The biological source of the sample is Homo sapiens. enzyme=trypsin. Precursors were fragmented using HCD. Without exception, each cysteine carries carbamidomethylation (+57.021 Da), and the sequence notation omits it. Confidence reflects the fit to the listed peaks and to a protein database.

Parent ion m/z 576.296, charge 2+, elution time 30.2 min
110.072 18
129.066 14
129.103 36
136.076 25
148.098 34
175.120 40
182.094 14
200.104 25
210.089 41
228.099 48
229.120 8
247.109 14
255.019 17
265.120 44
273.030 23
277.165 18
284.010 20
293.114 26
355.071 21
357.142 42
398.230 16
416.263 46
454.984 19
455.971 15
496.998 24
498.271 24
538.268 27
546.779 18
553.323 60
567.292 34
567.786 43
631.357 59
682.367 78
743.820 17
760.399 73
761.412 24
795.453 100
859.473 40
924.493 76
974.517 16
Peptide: [Acetyl]-NAELEHQLR
Assignment confidence: 99%
Matched intensity: 54%; Protein match: Homer protein homolog 3 (HOMER3, Q9NSC5); Location: 304-312; Protein's organism: Homo sapiens; Stretches of unproven order: Q7-L8
Ions assigned: 110.072 -> H immonium; 129.066 -> a1; 175.120 -> y1; 200.104 -> a2; 210.089 -> b2-H2O; 228.099 -> b2; 277.165 -> y4++; 357.142 -> b3; 398.230 -> y6++; 416.263 -> y3; 498.271 -> y8++; 553.323 -> y4; 567.292 -> parent-H2O++; 567.786 -> parent-NH3++; 682.367 -> y5; 795.453 -> y6; 924.493 -> y7